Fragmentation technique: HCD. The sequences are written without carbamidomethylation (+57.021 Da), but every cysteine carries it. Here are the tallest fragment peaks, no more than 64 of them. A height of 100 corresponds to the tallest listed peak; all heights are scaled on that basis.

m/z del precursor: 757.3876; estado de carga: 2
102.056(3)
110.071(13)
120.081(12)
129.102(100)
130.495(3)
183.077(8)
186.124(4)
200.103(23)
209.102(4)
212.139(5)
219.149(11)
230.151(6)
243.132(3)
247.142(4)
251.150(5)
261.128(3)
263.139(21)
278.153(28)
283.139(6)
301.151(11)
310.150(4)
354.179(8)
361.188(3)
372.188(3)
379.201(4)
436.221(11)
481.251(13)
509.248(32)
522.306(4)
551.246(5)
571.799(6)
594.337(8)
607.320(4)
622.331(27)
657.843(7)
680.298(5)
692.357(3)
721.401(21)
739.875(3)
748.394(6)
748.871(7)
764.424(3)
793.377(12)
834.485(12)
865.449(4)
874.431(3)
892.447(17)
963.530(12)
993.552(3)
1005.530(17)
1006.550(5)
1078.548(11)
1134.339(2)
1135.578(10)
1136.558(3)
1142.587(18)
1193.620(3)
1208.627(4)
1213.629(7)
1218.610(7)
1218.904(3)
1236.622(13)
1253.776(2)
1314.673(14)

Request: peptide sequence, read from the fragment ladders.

Since the precursor at m/z 757.3876 has charge 2+, its neutral mass is 1512.761 Da.

Stepping through the y ions from the C-terminus, beginning from water plus a proton (19.018):
y2 278.153: +259.135 = a gap, perhaps K + M
y3 379.201: +101.048 = T
y4 436.221: +57.020 = G
y5 551.246: +115.025 = D
y6 680.298: +129.052 = E
y7 793.377: +113.079 = L/I
y8 892.447: +99.070 = V
y9 1005.530: +113.083 = L/I
y10 1142.587: +137.057 = H
y11 1213.629: +71.042 = A
y12 1314.673: +101.044 = T
Spacing between the final y ion and MH+: 199.09 = a gap, perhaps A + Q

The b ions, taken from the N-terminus, build up from a proton (1.007):
b2 200.103: +199.096 = a gap, perhaps A + Q
b3 301.151: +101.048 = T
b4 372.188: +71.037 = A
b5 509.248: +137.060 = H
b6 622.331: +113.083 = L/I
b7 721.401: +99.070 = V
b8 834.485: +113.084 = L/I
b9 963.530: +129.045 = E
b10 1078.548: +115.018 = D
b11 1135.578: +57.030 = G
b12 1236.622: +101.044 = T
End of the b ladder to MH+ - H2O: 259.14 = a gap, perhaps K + M

Reading, N- to C-terminus: (199.096 Da)TAHLVLEDGT(259.135 Da) (unresolved stretches are given as masses). Mass does not tell L from I, so L stands for either.

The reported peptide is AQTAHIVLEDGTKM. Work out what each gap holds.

- AQ: calculated 199.096, observed 199.096
- KM: calculated 259.135, observed 259.135
Calculated mass 1512.761 Da; observed 1512.761 Da.

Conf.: secure
Peak labels:
102.06 → E immonium
110.07 → H immonium
183.08 → b2-17
200.10 → b2
209.10 → int AH
212.14 → int TK-18
230.15 → int TK
243.13 → int LE
251.15 → int HI
261.13 → y2-17
278.15 → y2
283.14 → b3-18
301.15 → b3
310.15 → int TAH
354.18 → b4-18
361.19 → y3-18
372.19 → b4
379.20 → y3
436.22 → y4
481.25 → a5
509.25 → b5
551.25 → y5
571.80 → y10^2
594.34 → a6
607.32 → y11^2
622.33 → b6
657.84 → y12^2
680.30 → y6
721.40 → b7
748.87 → prec-17^2
793.38 → y7
834.49 → b8
874.43 → y8-18
892.45 → y8
963.53 → b9
1005.53 → y9
1078.55 → b10
1135.58 → b11
1142.59 → y10
1208.63 → a12
1213.63 → y11
1218.61 → b12-18
1236.62 → b12
1314.67 → y12